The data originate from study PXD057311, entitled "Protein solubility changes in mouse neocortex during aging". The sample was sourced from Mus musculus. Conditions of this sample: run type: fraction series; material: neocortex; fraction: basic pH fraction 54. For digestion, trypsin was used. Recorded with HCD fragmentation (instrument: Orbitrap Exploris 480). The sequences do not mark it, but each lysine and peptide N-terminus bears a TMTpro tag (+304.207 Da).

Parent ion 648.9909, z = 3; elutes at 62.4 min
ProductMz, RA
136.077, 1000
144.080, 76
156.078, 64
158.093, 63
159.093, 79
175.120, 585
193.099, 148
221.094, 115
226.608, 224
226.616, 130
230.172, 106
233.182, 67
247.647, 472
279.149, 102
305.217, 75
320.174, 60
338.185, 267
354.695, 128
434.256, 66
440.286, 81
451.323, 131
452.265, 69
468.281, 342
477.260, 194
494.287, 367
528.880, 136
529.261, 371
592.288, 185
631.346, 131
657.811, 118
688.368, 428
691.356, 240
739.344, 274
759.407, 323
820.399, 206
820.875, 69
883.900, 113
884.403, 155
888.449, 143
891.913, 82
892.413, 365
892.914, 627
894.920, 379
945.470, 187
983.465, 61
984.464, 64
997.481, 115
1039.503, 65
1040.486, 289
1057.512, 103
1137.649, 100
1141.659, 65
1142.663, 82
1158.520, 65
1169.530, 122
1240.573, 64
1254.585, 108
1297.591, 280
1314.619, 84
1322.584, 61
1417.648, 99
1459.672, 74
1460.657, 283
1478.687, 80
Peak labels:
- 175.120: y1
- 338.185: y2
- 494.287: y3
- 247.647: y3++
- 354.695: y5++
- 1057.512: y8
- 529.261: y8++
- 1314.619: y11
- 657.811: y11++
- 739.344: y12++
- 468.281: b1
- 631.346: b2
- 688.368: b3
- 759.407: b4
- 888.449: b5
- 945.470: b6
- 158.093: y1-NH3
- 320.174: y2-H2O
- 477.260: y3-NH3
- 592.288: y4-NH3
- 691.356: y5-NH3
- 820.399: y6-NH3
- 983.465: y7-NH3
- 1039.503: y8-H2O
- 1040.486: y8-NH3
- 1169.530: y9-NH3
- 1240.573: y10-NH3
- 1297.591: y11-NH3
- 1459.672: y12-H2O
- 1460.657: y12-NH3
- 440.286: a1
- 193.099: int YG-CO
- 221.094: int YG
- 136.077: imm(Y)
- 305.217: tag ion
- 984.464: y7-NH3 M+1
Interpretation: YYGAEGYEVDRYR, confident
Molecular formula: C82[13C]7H126N20[15N]2O27; Monoisotopic mass: 1943.9338 Da; Bond coverage: 10 of 12; Organism: Mus musculus; Neutral mass: 1943.951 Da; Stretches of unproven order: Y7-E8, V9-D10